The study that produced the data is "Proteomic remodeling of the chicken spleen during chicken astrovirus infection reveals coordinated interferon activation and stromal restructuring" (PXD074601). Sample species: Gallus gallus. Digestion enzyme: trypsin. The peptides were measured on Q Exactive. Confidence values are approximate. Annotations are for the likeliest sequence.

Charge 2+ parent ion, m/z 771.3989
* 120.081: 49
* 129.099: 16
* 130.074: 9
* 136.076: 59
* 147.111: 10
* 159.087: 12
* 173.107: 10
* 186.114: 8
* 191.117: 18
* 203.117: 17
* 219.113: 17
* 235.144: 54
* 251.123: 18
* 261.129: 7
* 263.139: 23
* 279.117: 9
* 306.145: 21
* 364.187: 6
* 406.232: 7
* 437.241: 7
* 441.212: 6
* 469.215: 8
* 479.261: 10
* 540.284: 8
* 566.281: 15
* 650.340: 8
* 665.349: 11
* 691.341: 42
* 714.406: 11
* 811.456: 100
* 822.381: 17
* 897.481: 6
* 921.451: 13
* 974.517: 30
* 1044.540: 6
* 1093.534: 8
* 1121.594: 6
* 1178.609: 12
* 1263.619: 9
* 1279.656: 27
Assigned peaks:
imm(F): 120.08
imm(Y): 136.08
y1: 147.11
a2: 235.14
b2: 263.14
int. TGF: 306.15
b3: 364.19
y7^2: 406.23
int. PPEI: 437.24
int. PPEIE: 566.28
int. PPEIEV: 665.35
y6: 714.41
y7: 811.46
y8: 974.52
y9: 1121.59
y10: 1178.61
y11: 1279.66
Matches:
- YVTGFYPPEIEVK (99%)
PTMs: none
Theoretical neutral mass: 1540.7813 Da
Error: +1.2 ppm
Share of listed intensity explained: 61%
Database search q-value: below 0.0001
Neutral mass: 1540.783 Da
Residues the ladder does not order: Y1-V2, P8-V12
Likely co-fragmented peptide: AFIGKPAPDFTATAVMPDGQFK/3 at m/z 770.39, with b2 219.11, y4 479.26, y6 691.34, y7 822.38, b9 897.48, y8 921.45, y10 1093.53